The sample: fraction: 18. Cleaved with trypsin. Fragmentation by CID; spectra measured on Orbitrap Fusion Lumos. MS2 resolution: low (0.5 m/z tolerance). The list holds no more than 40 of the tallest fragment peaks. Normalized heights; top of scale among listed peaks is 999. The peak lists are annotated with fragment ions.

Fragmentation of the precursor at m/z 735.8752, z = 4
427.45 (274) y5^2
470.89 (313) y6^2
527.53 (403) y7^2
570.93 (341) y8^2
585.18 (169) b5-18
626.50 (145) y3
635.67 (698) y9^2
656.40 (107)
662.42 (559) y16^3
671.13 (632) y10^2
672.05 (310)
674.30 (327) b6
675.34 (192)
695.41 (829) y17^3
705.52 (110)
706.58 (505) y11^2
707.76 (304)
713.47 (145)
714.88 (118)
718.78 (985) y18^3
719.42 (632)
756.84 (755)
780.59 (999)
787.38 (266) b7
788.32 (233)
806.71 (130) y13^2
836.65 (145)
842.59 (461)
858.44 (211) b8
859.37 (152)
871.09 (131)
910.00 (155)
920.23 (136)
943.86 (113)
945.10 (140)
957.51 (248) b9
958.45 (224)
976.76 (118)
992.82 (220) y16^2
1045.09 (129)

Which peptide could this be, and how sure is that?
[Acetyl]-ATDSWALAVDEQEAAAESLSNLHLK[TMT6plex]
How sure: confident, 99%

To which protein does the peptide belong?
ATP-dependent RNA helicase DDX19B (DDX19B, Q9UMR2), residues 2 to 26.

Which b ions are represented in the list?
b6, b7, b8 and b9.

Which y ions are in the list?
y3, y5, y6, y7, y8, y9, y10, y11, y13, y16, y17 and y18.

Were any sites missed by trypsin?
None present.